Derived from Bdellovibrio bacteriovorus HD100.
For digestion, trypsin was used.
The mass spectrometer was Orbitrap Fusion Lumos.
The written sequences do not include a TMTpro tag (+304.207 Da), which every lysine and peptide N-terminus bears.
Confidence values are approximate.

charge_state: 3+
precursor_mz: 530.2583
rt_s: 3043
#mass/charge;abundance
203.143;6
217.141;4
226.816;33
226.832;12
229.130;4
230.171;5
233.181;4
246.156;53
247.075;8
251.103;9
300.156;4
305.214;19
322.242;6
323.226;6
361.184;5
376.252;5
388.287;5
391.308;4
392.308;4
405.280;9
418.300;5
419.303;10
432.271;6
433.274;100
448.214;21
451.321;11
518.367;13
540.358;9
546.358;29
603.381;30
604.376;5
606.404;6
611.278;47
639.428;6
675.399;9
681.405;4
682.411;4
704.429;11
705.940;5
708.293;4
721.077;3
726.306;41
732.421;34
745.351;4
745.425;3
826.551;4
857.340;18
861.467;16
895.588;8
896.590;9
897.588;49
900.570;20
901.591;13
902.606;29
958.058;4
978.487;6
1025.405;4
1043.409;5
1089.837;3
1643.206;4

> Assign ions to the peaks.
246.156 (y2 +AR), 361.184 (y3 +D), 448.214 (y4 +S), 611.278 (y5 +Y), 726.306 (y6 +D), 857.340 (y7 +M), 1043.409 (y9 +GE), 433.274 (b1 +Q), 546.358 (b2 +I), 603.381 (b3 +G), 732.421 (b4 +E), 978.487 (b6 +MD), 229.130 (y2-NH3), 708.293 (y6-H2O), 1025.405 (y9-H2O), 405.280 (a1), 518.367 (a2), 704.429 (a4), 247.075 (int. MD), 251.103 (int. YS), 300.156 (int. IGE), 305.214 (cleaved tag)

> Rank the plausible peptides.
QIGEMDYSDAR
Estimated probability: 99%